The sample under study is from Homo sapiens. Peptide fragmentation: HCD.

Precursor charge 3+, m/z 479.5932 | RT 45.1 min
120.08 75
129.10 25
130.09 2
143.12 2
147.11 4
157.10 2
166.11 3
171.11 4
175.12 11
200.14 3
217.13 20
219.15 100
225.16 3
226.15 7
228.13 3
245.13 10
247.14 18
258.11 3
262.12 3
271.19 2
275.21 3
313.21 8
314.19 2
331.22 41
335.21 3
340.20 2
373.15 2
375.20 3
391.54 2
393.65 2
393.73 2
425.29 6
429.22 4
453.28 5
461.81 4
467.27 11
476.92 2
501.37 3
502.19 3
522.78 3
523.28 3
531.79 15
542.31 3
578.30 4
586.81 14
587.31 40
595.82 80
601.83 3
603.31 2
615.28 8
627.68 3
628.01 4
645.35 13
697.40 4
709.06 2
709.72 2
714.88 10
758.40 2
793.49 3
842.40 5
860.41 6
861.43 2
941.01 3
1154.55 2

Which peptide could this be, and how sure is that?
1) FVQEFNLIDRR (high)

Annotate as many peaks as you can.
immonium F	120.08
y2^2	166.11
y1	175.12
internal VQ-28	200.14
a2	219.15
internal VQ	228.13
b2	247.14
internal QE	258.11
internal FN	262.12
y2-18	313.21
y2-17	314.19
y2	331.22
b3	375.20
y6^2	393.73
y3-17	429.22
y7^2	467.27
y8-18^2	522.78
y8-18^2 M+1	523.28
y8^2	531.79
y4-17	542.31
y9-18^2	586.81
y9-17^2	587.31
y9^2	595.82
y10^2	645.35

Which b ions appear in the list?
b2 and b3.

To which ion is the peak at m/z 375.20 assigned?
The ion observed at m/z 375.20 is b3. It represents the first 3 residues (FVQ), charge 1+.

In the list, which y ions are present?
y1, y2, y6, y7, y8, y9 and y10.